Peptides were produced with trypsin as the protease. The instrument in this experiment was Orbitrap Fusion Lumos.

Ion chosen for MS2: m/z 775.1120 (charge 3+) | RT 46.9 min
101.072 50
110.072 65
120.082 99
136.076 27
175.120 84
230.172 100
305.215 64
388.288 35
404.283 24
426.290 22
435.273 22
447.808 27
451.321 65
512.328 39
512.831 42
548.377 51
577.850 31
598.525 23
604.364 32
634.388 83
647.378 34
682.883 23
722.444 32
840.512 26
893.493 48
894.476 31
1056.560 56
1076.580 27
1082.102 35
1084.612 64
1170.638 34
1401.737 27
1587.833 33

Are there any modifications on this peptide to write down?
Yes - a TMTpro tag on the N-terminus and a TMTpro tag on K1.

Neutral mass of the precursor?
Evaluating 3 × (m/z − 1.00728) gives 2322.314 Da.

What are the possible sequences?
1) [+304.2071]-K[+304.2071]NATMLYTASQAFLR (very high, 99%)

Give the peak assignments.
ion	m/z
Q immonium	101.072
F immonium	120.082
Y immonium	136.076
y1	175.120
whole tag	305.215
b2++	426.290
y3	435.273
b4++	512.328
b4++ isotope	512.831
b5++	577.850
b6++	634.388
y8	893.493
y9	1056.560
y12	1401.737

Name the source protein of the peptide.
Catenin alpha-2 (Ctnna2, Q61301), residues 215 to 229.

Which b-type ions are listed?
b2, b4, b5 and b6.

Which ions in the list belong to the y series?
y1, y3, y8, y9 and y12.